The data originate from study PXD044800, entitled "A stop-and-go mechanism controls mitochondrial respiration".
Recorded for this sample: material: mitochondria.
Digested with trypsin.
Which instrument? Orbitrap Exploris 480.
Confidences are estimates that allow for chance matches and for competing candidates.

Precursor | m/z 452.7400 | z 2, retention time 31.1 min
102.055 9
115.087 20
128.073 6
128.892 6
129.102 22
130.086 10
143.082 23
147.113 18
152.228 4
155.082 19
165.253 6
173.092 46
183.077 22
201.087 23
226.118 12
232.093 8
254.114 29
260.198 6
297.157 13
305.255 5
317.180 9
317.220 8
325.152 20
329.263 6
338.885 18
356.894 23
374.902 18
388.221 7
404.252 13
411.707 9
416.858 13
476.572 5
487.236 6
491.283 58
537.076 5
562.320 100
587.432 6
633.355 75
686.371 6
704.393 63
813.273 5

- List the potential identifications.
  EAAAASSGLK, confident

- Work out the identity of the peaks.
  102.055 a1, 115.087 int. AA-CO, 129.102 y1-H2O, 130.086 y1-NH3, 143.082 int. AA, 147.113 y1, 173.092 a2, 183.077 b2-H2O, 201.087 b2, 232.093 int. SSG, 254.114 b3-H2O, 260.198 y2, 317.180 y7^2, 317.220 y3, 325.152 b4-H2O, 388.221 y9^2, 404.252 y4, 491.283 y5, 562.320 y6, 633.355 y7, 704.393 y8

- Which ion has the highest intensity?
  The peak at m/z 562.320 is the ion y6, which here means the last 6 residues (ASSGLK), charge 1+.

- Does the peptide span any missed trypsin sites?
  None present.